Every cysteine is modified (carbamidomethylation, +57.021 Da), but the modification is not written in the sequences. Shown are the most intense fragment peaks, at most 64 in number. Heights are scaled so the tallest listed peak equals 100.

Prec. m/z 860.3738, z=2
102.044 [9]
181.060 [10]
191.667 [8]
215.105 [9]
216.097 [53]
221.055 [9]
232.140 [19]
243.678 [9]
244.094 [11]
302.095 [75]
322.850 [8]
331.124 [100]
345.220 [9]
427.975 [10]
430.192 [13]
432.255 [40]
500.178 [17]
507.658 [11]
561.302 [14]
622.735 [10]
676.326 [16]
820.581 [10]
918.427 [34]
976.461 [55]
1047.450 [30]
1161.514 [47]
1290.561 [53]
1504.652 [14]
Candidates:
#1 SQDVENENQDESLGR: secure, 99%
Modifications: none; Calculated mass: 1718.7343 Da; Mass error: -0.8 ppm; Explained intensity: 60%; Precursor neutral mass: 1718.733 Da; Order not shown by the fragments: S1-Q2, N6-E7, N8-Q9, G14-R15
Explained peaks:
331.12,b3
1290.56,y11
216.10,b2
1161.51,y10
432.26,y4
918.43,y8
232.14,y2
676.33,y6
1504.65,y13
561.30,y5
430.19,b4
244.09,internal-QD
345.22,y3

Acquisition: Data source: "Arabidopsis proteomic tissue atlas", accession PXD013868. Sampled organism(s): Arabidopsis thaliana. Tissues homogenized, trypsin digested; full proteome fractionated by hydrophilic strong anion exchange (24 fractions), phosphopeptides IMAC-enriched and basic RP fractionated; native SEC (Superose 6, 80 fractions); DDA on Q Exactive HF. Conditions of this sample: strain: Columbia-0; genotype: wild type. For digestion, trypsin was used. Recorded with HCD fragmentation (instrument: Q Exactive HF).